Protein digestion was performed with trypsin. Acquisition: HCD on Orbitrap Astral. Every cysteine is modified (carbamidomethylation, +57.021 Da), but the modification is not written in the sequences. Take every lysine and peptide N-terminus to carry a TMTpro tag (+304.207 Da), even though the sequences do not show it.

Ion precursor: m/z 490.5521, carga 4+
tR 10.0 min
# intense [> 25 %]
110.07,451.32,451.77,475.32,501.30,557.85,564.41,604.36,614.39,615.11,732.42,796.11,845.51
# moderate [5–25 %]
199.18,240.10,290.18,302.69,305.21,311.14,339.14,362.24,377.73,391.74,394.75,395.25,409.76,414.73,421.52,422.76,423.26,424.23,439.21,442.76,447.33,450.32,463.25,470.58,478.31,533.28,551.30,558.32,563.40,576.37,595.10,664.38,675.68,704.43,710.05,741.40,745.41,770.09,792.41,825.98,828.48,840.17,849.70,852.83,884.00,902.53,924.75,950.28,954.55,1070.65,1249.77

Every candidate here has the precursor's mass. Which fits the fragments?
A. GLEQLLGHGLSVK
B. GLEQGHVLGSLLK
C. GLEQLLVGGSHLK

Pick C, GLEQLLVGGSHLK.

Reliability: 0.99
Marked peaks: [(451.32, "y1"), (564.41, "y2"), (394.75, "y4^2"), (423.26, "y5^2"), (902.53, "y6"), (451.77, "y6^2"), (501.30, "y7^2"), (557.85, "y8^2"), (614.39, "y9^2"), (362.24, "b1"), (475.32, "b2"), (604.36, "b3"), (732.42, "b4"), (845.51, "b5"), (442.76, "y6-H2O^2"), (828.48, "b5-NH3"), (447.33, "a2"), (576.37, "a3"), (704.43, "a4"), (339.14, "internal GGSH"), (110.07, "imm. H"), (305.21, "intact tag")]